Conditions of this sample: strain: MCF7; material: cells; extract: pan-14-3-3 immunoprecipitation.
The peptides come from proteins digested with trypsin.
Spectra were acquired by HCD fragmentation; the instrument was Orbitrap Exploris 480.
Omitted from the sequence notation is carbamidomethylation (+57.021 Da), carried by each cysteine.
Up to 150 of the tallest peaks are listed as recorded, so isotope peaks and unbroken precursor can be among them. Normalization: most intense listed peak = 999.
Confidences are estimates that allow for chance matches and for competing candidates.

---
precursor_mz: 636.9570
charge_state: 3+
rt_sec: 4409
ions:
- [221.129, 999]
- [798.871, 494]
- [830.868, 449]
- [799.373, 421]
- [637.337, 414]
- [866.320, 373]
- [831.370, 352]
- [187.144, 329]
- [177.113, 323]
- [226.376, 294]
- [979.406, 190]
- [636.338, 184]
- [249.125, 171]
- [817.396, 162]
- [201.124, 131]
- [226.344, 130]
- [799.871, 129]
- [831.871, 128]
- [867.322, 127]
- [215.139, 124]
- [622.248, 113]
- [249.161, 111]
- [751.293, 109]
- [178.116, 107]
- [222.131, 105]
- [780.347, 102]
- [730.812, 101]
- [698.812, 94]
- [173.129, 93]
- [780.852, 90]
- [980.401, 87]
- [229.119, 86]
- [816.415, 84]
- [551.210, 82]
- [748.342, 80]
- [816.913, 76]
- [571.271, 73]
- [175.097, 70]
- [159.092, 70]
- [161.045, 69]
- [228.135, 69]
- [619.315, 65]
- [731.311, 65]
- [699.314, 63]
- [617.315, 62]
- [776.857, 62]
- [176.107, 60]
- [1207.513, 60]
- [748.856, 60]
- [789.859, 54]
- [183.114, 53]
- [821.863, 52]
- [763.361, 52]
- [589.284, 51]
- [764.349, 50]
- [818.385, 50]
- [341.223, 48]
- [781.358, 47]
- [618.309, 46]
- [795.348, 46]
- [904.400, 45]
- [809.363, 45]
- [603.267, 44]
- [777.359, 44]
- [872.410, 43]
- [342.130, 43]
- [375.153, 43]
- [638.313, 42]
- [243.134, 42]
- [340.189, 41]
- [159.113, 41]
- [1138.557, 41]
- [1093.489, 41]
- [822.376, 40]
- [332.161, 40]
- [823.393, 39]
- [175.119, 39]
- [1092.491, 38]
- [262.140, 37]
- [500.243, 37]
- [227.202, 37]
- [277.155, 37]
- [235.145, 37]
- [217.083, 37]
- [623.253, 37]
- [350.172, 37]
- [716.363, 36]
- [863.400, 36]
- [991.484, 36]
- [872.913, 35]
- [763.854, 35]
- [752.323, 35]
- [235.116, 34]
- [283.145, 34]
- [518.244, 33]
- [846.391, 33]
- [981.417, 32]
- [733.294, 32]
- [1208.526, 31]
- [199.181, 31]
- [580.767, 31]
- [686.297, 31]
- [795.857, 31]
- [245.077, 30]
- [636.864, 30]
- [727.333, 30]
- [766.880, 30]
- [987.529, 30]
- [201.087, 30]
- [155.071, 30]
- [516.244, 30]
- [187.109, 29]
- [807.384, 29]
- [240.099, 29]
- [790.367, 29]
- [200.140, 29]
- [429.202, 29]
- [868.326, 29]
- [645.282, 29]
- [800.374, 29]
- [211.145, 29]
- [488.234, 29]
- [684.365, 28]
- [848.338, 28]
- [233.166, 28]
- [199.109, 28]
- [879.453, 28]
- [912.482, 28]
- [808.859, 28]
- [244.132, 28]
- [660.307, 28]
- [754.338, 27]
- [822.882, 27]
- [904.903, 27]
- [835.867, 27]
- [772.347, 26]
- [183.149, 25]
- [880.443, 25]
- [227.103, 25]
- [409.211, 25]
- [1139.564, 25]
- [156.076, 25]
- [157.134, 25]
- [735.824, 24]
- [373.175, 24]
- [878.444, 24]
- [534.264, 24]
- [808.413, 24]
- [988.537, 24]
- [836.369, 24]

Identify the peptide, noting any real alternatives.
1. TISSEALDILDEACEDK, 0.90

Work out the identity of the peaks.
ion	m/z
y7	866.320
a2	187.144
y8	979.406
b8	817.396
y7+i	867.322
b2	215.139
y5	622.248
y6	751.293
y8+i	980.401
y4	551.210
b6-H2O	571.271
y10	1207.513
b6	589.284
y14-H2O(2+)	795.348
internal-SSEA	375.153
y9+i	1093.489
y9	1092.491
y2	262.140
y5+i	623.253
y13-NH3(2+)	752.323
b5	518.244
y10+i	1208.526
y7+2i	868.326
b7-H2O	684.365
y2-H2O	244.132
y3-H2O	373.175

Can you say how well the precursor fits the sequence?
The computed m/z is 636.9629; the error is therefore -9.3 ppm.